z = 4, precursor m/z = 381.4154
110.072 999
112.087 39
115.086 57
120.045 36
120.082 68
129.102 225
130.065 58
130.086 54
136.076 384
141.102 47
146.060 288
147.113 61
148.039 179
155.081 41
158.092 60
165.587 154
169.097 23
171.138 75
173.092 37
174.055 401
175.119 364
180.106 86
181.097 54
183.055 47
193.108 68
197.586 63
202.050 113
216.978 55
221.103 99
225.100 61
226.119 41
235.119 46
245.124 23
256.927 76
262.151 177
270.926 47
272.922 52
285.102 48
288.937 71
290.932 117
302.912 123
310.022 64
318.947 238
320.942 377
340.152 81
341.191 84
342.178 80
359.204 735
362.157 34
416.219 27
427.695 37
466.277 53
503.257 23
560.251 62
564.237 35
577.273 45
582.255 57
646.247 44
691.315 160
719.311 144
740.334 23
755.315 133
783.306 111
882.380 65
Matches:
1) HM[+15.9949]HSHHYW[+31.9898]PSR: 85%
2) other: 15%
Modified residues: oxidation on M2 and dioxidation on W8
Formula: C66H87N23O18S
Theoretical neutral mass: 1521.6320 Da
Precursor error: +0.3 ppm
Bonds covered: 7 of 10
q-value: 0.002
Stretches of unproven order: H1-M2, H3-H5
Peak assignments: 175.119 -> y1, 262.151 -> y2, 359.204 -> y3, 180.106 -> y3 2+, 577.273 -> y4, 740.334 -> y5, 285.102 -> b2, 646.247 -> b5, 783.306 -> b6, 158.092 -> y1-NH3, 245.124 -> y2-NH3, 341.191 -> y3-H2O, 342.178 -> y3-NH3, 560.251 -> y4-NH3, 362.157 -> y5-NH3 2+, 221.103 -> b2-CH4SO, 582.255 -> b5-CH4SO, 719.311 -> b6-CH4SO, 882.380 -> b7-CH4SO, 755.315 -> a6, 225.100 -> HS internal, 110.072 -> immonium H, 112.087 -> immonium R-NH3, 136.076 -> immonium Y

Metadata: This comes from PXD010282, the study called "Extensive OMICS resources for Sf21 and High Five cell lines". Species in the dataset: Spodoptera frugiperda and Trichoplusia ni. The digesting enzyme was trypsin. Where isotope peaks gave a fragment's charge, it was converted to its singly charged m/z.